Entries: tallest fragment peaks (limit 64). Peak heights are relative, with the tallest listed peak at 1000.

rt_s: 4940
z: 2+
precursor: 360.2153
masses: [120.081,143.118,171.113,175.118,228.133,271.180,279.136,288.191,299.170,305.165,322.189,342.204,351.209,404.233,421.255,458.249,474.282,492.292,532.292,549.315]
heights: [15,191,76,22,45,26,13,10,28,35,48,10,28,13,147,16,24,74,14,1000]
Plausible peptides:
- GLGAVFR [very strong]
Modified residues: none | Theoretical neutral mass: 718.4126 Da | Error: +4.8 ppm | Explained intensity: 94% | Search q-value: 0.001 | Order taken from the database: G1-L2
Ions assigned: F immonium 120.081; a2+ 143.118; b2+ 171.113; y1+ 175.118; b3+ 228.133; b4+ 299.170; y2+ 322.189; parent-H2O++ 351.209; y3-NH3+ 404.233; y3+ 421.255; y4-H2O+ 474.282; y4+ 492.292; y5-NH3+ 532.292; y5+ 549.315

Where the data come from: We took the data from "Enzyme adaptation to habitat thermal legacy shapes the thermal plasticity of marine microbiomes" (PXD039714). Peptides were produced with trypsin as the protease. Recorded on TripleTOF 5600.